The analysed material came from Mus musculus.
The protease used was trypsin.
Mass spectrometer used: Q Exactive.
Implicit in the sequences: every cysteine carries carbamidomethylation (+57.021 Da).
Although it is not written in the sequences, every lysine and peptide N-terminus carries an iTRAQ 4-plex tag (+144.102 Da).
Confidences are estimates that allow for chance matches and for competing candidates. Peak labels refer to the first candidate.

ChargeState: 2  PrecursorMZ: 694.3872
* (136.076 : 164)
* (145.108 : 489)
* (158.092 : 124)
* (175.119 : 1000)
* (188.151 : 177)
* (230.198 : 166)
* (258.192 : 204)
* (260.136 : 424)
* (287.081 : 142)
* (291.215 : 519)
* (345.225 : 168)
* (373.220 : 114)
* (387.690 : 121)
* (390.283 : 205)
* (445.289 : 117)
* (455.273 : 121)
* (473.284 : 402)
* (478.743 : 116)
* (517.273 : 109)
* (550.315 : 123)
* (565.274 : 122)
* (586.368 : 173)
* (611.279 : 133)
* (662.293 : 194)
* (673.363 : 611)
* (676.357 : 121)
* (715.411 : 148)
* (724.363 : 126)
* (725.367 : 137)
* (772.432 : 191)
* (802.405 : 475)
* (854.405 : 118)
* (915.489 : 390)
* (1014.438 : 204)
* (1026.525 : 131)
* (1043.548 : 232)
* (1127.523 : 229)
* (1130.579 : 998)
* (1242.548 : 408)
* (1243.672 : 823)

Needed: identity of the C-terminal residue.
Arginine, symbol R.

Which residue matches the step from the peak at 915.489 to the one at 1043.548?
A gap of 128.059 fits glutamine (Q), residue mass 128.059.

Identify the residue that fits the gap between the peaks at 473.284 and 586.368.
The spacing comes out at 113.084. That corresponds to leucine or isoleucine (L/I), residue mass 113.084.

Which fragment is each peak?
145.108	whole tag
158.092	y1-NH3
175.119	y1
230.198	a1
258.192	b1
345.225	b2
445.289	a3
455.273	b3-H2O
473.284	b3
517.273	y4
586.368	b4
673.363	y6
715.411	b5
772.432	b6
802.405	y7
915.489	y8
1026.525	y9-NH3
1043.548	y9
1130.579	y10

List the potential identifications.
LSQLEGVNVER
Conf.: high
Close rivals: nothing close

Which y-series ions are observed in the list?
y1, y4, y6, y7, y8, y9 and y10.

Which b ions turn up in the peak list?
b1, b2, b3, b4, b5 and b6.